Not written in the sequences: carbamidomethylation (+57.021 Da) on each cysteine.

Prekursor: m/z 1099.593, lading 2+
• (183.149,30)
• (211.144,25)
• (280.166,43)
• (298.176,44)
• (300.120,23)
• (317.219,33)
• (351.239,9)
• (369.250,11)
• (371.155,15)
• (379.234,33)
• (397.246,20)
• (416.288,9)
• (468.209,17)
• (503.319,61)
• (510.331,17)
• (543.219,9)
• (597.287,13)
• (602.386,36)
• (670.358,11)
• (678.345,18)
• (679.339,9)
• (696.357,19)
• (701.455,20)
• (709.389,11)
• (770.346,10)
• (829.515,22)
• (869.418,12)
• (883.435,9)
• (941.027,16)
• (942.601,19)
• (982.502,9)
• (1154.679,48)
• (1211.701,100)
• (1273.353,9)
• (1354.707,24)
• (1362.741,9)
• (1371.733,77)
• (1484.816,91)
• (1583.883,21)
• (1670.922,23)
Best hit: DTTPLSVLCGPDIQVVSVGIK - 0.99
Modifications: only the fixed ones | Formula: C96H164N24O32S | Monoisotopic mass: 2197.1664 Da | Matched intensity: 82% | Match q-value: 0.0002
Fragment assignments: 317.219 y3; 416.288 y4; 503.319 y5; 602.386 y6; 701.455 y7; 829.515 y8; 942.601 y9; 1154.679 y11; 1211.701 y12; 1371.733 y13; 1484.816 y14; 1583.883 y15; 1670.922 y16; 941.027 y18^2; 1354.707 y13-NH3; 300.120 b3-H2O; 597.287 b6-H2O; 696.357 b7-H2O; 183.149 internal-PL-CO; 211.144 internal-PL; 280.166 internal-PLS-H2O; 298.176 internal-PLS; 397.246 internal-PLSV; 510.331 internal-PLSVL; 670.358 internal-PLSVLC

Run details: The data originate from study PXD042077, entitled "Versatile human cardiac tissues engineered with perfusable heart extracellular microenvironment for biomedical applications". The material is from Sus scrofa domesticus. Sample details: material: decellularized heart extracellular matrix hydrogel. Cleavage enzyme: trypsin. MS2 spectra: HCD, acquired on Q Exactive HF.